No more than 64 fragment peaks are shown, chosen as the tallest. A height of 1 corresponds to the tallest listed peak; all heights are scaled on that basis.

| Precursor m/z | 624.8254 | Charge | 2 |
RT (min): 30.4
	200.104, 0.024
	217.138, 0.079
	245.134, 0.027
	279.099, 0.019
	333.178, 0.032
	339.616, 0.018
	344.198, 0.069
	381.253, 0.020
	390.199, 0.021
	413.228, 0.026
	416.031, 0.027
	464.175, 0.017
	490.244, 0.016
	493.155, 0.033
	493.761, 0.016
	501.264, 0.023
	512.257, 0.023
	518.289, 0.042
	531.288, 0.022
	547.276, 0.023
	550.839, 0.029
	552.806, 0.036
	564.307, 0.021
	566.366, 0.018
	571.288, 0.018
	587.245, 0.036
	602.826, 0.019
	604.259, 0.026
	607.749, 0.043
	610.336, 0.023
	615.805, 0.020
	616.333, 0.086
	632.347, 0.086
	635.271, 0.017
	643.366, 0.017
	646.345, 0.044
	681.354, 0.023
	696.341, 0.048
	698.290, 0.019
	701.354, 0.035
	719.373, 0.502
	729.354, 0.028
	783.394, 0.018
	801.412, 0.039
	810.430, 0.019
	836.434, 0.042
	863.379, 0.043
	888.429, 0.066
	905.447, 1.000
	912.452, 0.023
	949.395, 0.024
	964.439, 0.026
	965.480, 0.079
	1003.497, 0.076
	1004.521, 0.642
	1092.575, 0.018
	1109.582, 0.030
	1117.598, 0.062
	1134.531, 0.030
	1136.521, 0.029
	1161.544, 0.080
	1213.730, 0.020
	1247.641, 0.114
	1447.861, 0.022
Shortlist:
- MLVWSNLTER, probability 50%
- MLVWSNITER, probability 50%
These differ only by I and L, which have the same mass.
Observed mass: 1247.636 Da
Fragment ions under the best match: 518.289 (y4); 632.347 (y5); 719.373 (y6); 905.447 (y7); 1004.521 (y8); 1117.598 (y9); 245.134 (b2); 344.198 (b3); 501.264 (y4-NH3); 701.354 (y6-H2O); 888.429 (y7-NH3); 493.761 (y8-H2O++); 217.138 (a2)

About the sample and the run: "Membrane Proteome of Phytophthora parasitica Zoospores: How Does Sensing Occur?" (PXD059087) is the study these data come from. Origin (species): Phytophthora nicotianae. The peptides result from digestion with trypsin. Spectra were acquired on timsTOF Pro.